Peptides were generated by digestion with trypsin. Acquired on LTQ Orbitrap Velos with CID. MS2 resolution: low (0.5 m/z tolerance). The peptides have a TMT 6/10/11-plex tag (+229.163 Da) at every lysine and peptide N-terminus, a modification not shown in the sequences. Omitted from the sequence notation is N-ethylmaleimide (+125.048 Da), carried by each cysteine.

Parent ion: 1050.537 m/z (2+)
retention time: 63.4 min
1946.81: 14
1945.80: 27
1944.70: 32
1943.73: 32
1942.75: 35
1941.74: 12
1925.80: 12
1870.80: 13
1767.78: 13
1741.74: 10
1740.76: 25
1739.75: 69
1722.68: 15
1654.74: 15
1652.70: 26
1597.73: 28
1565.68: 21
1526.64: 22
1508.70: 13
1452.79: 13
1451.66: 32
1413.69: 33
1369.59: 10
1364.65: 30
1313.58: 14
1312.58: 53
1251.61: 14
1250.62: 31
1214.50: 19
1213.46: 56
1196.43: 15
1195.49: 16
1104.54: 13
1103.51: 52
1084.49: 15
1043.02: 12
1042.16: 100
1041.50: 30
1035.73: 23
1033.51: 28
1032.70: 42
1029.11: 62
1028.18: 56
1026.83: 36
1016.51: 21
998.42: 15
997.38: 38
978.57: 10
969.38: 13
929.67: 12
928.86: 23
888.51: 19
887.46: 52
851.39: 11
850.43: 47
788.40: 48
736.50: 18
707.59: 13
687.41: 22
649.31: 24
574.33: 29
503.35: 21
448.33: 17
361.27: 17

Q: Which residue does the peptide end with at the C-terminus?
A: Arginine [R].

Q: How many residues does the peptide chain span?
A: 18 residues long.

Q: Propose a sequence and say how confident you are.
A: MSSNSNFSEVTLAGLASR
Assignment confidence: very strong

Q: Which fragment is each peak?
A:
* 361.27 = b1
* 448.33 = b2
* 503.35 = y5
* 574.33 = y6
* 649.31 = b4
* 687.41 = y7
* 788.40 = y8
* 850.43 = b6
* 851.39 = b6 iso1
* 887.46 = y9
* 888.51 = y9 iso1
* 969.38 = a7
* 997.38 = b7
* 998.42 = b7 iso1
* 1016.51 = y10
* 1041.50 = p-H2O(2+)
* 1084.49 = b8
* 1103.51 = y11
* 1104.54 = y11 iso1
* 1195.49 = b9-H2O
* 1213.46 = b9
* 1214.50 = b9 iso1
* 1250.62 = y12
* 1251.61 = y12 iso1
* 1312.58 = b10
* 1313.58 = b10 iso1
* 1364.65 = y13
* 1413.69 = b11
* 1451.66 = y14
* 1452.79 = y14 iso1
* 1508.70 = b12-H2O
* 1526.64 = b12
* 1565.68 = y15
* 1597.73 = b13
* 1652.70 = y16
* 1654.74 = b14
* 1722.68 = y17-NH3
* 1739.75 = y17
* 1740.76 = y17 iso1
* 1767.78 = b15
* 1925.80 = b17

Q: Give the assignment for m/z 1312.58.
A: The ion observed at m/z 1312.58 is b10. It represents the first 10 residues (MSSNSNFSEV), charge 1+.